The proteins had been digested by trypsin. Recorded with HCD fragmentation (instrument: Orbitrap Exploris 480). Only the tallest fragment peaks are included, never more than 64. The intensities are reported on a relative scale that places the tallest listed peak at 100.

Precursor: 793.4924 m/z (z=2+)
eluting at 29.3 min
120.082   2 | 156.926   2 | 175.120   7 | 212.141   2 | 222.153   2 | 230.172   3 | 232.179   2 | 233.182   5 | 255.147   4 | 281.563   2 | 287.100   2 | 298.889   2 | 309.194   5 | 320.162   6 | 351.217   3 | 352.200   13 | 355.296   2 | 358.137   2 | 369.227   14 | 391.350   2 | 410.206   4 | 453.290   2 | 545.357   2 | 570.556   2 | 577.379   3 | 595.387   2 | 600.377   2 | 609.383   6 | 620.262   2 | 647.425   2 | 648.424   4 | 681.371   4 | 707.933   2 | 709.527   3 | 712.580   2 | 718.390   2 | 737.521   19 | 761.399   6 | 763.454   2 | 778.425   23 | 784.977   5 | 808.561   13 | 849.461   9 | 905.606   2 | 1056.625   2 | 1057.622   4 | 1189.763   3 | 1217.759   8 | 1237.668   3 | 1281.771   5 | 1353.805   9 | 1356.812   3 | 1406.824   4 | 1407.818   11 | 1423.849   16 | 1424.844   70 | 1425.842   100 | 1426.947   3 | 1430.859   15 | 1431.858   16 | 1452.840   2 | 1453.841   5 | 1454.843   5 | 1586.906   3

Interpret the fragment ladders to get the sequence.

Precursor neutral mass is 1584.970 Da (m/z 793.4924, charge state 2+).

The y ladder begins at 19.018 (water plus a proton) and is read from the C-terminus:
y1 175.120: +156.102 = R
y3 369.227: +194.107 = possibly P + P
y? 681.371: +312.144 = an unread stretch
y? 778.425: +97.054 = P
y? 849.461: +71.036 = A
Mass difference, last y ion to MH+: 736.52 = K(+304.21) with the terminal +304.21

b-ion series, N-terminus onward, starting at 1.007 (a proton):
b1 737.521: +736.514 = K(+304.21) with the terminal +304.21
b2 808.561: +71.040 = A
b3 905.606: +97.045 = P
b? 1217.759: +312.153 = an unread stretch
Subtracting water and the last b ion from MH+: 350.21 = an unread stretch

Putting the steps together: [TMTpro]-K[TMTpro]AP[312.153 Da][194.107 Da]R. This is not a full sequence.

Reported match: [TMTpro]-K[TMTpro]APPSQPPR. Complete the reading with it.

PSQ weighs 312.143, for the gap of 312.153.
PP weighs 194.106, for the gap of 194.107.
Total: 1584.960 Da calculated, 1584.970 Da from the precursor.

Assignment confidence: 0.99
Annotated peaks:
ion	m/z
y1	175.120
y2-NH3	255.147
y3-H2O	351.217
y3-NH3	352.200
y3	369.227
int(PPSQ)	410.206
b5^2	545.357
b6-H2O^2	600.377
b6^2	609.383
y6	681.371
a1	709.527
b1	737.521
y7-NH3	761.399
y7	778.425
prec-NH3^2	784.977
b2	808.561
y8	849.461
b3	905.606
a6	1189.763
b6	1217.759